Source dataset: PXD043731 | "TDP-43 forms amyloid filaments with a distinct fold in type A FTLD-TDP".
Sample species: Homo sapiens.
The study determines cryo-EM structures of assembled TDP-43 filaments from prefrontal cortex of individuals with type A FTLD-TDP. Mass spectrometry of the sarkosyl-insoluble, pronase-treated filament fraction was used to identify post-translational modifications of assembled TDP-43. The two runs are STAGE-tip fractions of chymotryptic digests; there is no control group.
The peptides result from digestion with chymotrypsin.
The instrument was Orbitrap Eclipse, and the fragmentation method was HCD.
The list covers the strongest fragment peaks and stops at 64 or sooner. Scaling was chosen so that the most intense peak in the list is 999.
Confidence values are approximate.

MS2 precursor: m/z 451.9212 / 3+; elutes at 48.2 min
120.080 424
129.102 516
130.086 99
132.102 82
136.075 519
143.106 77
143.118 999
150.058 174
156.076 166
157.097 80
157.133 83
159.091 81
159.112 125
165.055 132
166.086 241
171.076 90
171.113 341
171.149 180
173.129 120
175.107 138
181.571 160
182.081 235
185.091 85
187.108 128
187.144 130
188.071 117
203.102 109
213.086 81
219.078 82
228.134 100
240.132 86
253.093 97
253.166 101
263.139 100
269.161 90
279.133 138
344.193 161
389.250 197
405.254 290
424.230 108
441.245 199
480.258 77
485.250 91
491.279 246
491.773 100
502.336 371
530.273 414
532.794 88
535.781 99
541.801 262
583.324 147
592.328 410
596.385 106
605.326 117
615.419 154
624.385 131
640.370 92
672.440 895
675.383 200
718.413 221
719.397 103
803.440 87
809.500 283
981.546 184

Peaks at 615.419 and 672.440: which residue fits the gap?
Taking the difference yields 57.021, in agreement with glycine (G), residue mass 57.021.

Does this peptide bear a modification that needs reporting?
Negative.

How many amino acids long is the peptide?
13 residues.

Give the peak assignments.
| m/z | ion |
|---|---|
| 143.118 | a2 |
| 672.440 | y6 |
| 592.328 | y11++ |
| 502.336 | y4 |
| 171.113 | b2 |
| 405.254 | y7++ |
| 809.500 | y7 |
| 541.801 | y10++ |
| 491.279 | y9++ |
| 389.250 | y3 |
| 981.546 | y9 |
| 615.419 | y5 |
| 583.324 | y11-H2O++ |
| 175.107 | TT-CO internal |
| 203.102 | TT internal |
| 253.093 | DH internal |
| 532.794 | y10-H2O++ |
| 185.091 | TT-H2O internal |
| 132.102 | y1 |

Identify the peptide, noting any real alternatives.
AVTTGDHGIIRTL
Est. probability: 99%

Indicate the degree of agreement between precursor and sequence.
Calculation gives m/z 451.9210, hence an error of +0.4 ppm.

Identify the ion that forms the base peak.
m/z 143.118 = a2; the first 2 residues (AV), charge 1+, minus CO.

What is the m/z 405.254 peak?
m/z 405.254 represents y7++, namely the last 7 residues (HGIIRTL), charge 2+.